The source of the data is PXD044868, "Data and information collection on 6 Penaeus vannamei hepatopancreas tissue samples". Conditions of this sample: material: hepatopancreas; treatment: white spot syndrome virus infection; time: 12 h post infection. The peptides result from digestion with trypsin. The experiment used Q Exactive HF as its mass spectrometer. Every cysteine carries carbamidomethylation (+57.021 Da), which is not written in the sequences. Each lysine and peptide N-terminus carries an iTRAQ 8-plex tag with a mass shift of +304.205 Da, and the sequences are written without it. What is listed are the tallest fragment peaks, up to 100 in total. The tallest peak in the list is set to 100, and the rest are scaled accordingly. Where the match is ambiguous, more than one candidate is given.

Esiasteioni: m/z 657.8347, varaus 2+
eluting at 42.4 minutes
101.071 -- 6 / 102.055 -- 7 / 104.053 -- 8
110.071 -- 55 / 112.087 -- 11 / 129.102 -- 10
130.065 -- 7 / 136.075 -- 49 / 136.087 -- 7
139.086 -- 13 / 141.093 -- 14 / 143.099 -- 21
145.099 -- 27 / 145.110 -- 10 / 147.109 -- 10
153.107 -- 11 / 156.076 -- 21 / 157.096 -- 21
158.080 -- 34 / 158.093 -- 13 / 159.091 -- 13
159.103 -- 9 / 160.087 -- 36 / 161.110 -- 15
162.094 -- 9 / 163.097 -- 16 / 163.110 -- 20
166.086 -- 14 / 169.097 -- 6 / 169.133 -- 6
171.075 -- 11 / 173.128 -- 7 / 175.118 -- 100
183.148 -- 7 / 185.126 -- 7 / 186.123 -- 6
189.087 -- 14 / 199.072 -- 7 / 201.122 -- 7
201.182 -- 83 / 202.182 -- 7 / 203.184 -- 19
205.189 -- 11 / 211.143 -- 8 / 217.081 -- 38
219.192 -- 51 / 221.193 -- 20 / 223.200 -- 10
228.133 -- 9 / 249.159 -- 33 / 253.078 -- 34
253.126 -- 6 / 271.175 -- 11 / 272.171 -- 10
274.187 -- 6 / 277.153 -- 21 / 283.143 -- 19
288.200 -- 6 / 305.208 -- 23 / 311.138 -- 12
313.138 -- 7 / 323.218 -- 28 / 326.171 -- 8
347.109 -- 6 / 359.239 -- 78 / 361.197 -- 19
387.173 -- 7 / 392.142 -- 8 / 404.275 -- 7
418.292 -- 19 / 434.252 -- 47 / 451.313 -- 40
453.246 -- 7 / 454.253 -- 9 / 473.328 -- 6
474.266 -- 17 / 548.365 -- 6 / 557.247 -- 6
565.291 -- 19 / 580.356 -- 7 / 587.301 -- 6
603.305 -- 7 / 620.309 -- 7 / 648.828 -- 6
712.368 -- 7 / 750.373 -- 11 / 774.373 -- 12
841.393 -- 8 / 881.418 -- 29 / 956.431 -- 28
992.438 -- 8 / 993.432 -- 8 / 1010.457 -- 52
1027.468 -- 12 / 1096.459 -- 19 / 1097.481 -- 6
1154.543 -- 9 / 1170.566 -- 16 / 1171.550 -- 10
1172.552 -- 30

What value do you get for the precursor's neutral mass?
Computed: 1313.655 Da. Method: (m/z − 1.00728) × 2.

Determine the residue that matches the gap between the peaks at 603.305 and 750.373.
Gap: 147.068 | Match: phenylalanine (F) | Residue mass: 147.068

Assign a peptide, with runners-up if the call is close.
EMFEDALR (0.99)

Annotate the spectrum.
102.055 = immonium E | 104.053 = immonium M | 112.087 = immonium R-NH3 | 158.093 = y1-NH3 | 175.118 = y1 | 271.175 = y2-NH3 | 288.200 = y2 | 359.239 = y3 | 392.142 = internal-FED | 434.252 = b1 | 474.266 = y4 | 565.291 = b2 | 603.305 = y5 | 648.828 = parent-H2O^2 | 712.368 = b3 | 750.373 = y6 | 841.393 = b4 | 881.418 = y7 | 956.431 = b5 | 1027.468 = b6

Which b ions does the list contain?
b1, b2, b3, b4, b5 and b6.

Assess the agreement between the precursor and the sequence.
The expected m/z is 657.8369, making the error -3.3 ppm.